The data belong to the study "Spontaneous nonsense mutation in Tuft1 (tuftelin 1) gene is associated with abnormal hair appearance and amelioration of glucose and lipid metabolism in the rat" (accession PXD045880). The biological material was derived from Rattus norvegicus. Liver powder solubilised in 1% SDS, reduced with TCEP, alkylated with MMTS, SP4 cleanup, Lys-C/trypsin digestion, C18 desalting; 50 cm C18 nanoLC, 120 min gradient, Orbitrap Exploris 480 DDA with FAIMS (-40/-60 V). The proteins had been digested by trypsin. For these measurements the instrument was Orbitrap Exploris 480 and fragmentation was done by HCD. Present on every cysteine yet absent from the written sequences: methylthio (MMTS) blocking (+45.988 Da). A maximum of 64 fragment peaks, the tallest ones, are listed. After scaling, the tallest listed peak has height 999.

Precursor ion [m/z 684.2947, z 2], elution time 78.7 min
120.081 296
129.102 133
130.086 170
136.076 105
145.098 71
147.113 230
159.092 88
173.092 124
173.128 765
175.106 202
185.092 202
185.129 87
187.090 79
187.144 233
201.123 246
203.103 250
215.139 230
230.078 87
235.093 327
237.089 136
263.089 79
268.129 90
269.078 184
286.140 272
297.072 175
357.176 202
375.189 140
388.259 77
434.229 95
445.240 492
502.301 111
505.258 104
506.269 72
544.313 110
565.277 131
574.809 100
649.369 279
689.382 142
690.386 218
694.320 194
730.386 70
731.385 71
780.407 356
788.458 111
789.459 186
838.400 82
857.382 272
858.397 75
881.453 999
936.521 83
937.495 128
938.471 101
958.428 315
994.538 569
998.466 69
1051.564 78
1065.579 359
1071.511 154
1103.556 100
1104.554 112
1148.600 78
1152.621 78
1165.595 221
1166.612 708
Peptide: FCLTYEASMTR 90%
Chemical formula: C58H90N14O18S3
Precursor mass error: +2.1 ppm
Matched intensity: 14%
Measured neutral mass: 1366.575 Da
Stretches of unproven order: F1-C2, A7-R11
Peak assignments: 565.277 = y5 | 694.320 = y6 | 857.382 = y7 | 958.428 = y8 | 1071.511 = y9 | 297.072 = b2 | 269.078 = a2 | 120.081 = F immonium | 136.076 = Y immonium
Further peaks fit a co-eluting peptide: TTTALTMFNAGIK/2 at m/z 684.87, with 147.113 = y1 | 203.103 = b2 | 375.189 = b4 | 502.301 = y5 | 649.369 = y6 | 780.407 = y7 | 881.453 = y8 | 994.538 = y9 | 1065.579 = y10